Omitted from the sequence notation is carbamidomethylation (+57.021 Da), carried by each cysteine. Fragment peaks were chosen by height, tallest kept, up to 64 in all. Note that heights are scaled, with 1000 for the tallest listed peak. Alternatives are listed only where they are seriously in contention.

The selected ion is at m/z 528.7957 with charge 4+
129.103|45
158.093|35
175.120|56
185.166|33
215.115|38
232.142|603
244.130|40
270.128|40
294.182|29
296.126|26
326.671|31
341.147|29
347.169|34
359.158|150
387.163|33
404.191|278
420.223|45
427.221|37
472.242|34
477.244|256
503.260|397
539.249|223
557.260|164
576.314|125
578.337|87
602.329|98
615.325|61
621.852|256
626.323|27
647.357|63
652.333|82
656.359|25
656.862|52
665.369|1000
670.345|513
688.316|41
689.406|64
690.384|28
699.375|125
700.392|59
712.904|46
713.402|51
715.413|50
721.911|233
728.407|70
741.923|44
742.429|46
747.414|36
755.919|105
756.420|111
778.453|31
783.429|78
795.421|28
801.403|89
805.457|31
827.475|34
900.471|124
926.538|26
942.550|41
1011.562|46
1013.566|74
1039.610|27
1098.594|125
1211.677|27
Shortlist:
1. KDDPTLLSSGRVQLVVGDGR: 0.99
Mass error: +9.6 ppm
Intensity explained: 75%
Bond coverage: 15 of 19
Species: Homo sapiens
Precursor neutral mass: 2111.154 Da
Order not fixed by the main ion series: K1-D2, P4-T5, G10-R11, V12-Q13
Identified fragments:
  158.093 y1-NH3+
  175.120 y1+
  215.115 y2-NH3+
  232.142 y2+
  244.130 b2+
  270.128 b5-H2O++
  326.671 b6-H2O++
  341.147 b3-H2O+
  347.169 y3+
  359.158 b3+
  387.163 y4-NH3+
  404.191 y4+
  427.221 b8-NH3++
  503.260 y5+
  539.249 b5-H2O+
  557.260 b5+
  578.337 y11++
  602.329 y6+
  621.852 y12++
  652.333 b6-H2O+
  656.359 y13-H2O++
  656.862 y13-NH3++
  665.369 y13++
  670.345 b6+
  699.375 b13++
  712.904 y14-H2O++
  713.402 y14-NH3++
  715.413 y7+
  721.911 y14++
  755.919 b14++
  756.420 b14++ iso1
  778.453 y15++
  783.429 b7+
  805.457 b15++
  942.550 y9+

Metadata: Sample organism: Homo sapiens. The protease here was trypsin. For these spectra the fragmentation method was HCD.